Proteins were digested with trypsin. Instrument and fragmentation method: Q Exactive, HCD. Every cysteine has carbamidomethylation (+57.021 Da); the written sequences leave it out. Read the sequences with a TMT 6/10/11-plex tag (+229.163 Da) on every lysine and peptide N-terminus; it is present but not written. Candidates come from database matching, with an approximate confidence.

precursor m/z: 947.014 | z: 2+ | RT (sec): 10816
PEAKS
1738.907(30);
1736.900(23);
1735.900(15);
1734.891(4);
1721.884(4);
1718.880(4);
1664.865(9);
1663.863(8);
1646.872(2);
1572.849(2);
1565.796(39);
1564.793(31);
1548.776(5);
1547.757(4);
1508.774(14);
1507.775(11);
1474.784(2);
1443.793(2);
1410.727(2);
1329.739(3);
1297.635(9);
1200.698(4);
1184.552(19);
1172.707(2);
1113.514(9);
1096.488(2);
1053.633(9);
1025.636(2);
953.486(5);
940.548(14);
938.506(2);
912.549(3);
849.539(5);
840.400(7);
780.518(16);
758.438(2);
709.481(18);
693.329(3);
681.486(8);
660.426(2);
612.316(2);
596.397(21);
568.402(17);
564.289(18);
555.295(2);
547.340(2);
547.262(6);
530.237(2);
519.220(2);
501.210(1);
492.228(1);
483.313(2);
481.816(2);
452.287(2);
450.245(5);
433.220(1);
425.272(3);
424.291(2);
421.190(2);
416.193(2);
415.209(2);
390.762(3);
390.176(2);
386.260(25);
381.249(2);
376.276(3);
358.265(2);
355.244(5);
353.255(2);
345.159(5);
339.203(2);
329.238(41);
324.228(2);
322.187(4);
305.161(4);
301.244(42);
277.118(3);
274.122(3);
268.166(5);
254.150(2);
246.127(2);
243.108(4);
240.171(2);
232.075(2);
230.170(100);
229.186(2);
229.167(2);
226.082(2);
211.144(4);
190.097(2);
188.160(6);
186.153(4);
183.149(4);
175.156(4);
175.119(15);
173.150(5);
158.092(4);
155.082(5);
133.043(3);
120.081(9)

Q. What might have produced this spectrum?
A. {"VGPLLACLFENQFR": "99%"}

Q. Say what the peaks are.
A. 175.119: y(1) | 322.187: y(2) | 450.245: y(3) | 564.289: y(4) | 693.329: y(5) | 840.400: y(6) | 953.486: y(7) | 1113.514: y(8) | 1184.552: y(9) | 1297.635: y(10) | 1410.727: y(11) | 1507.775: y(12) | 1564.793: y(13) | 329.238: b(1) | 386.260: b(2) | 483.313: b(3) | 596.397: b(4) | 709.481: b(5) | 780.518: b(6) | 940.548: b(7) | 1053.633: b(8) | 1200.698: b(9) | 1329.739: b(10) | 1443.793: b(11) | 158.092: y(1)-NH3 | 305.161: y(2)-NH3 | 433.220: y(3)-NH3 | 547.262: y(4)-NH3 | 1096.488: y(8)-NH3 | 1547.757: y(13)-NH3 | 301.244: a(1) | 358.265: a(2) | 568.402: a(4) | 681.486: a(5) | 912.549: a(7) | 1025.636: a(8) | 1172.707: a(9) | 938.506: prec-NH3^2 | 155.082: int. GP | 183.149: int. PL-CO | 211.144: int. PL | 232.075: int. AC | 243.108: int. NQ | 246.127: int. CL-CO | 268.166: int. GPL | 274.122: int. CL | 277.118: int. FE | 324.228: int. PLL | 345.159: int. LAC | 381.249: int. GPLL | 390.176: int. NQF | 421.190: int. CLF | 492.228: int. ACLF | 519.220: int. FENQ | 555.295: int. PLLAC | 120.081: Imm-F | 133.043: Imm-C(cam) | 230.170: intact tag | 1508.774: y(12) iso1 | 1565.796: y(13) iso1

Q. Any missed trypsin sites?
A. There are none.

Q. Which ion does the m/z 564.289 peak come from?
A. What appears at m/z 564.289 is y(4), namely the last 4 residues (NQFR), charge 1+.

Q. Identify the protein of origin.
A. Eosinophil peroxidase (EPX, P11678), residues 629 to 642.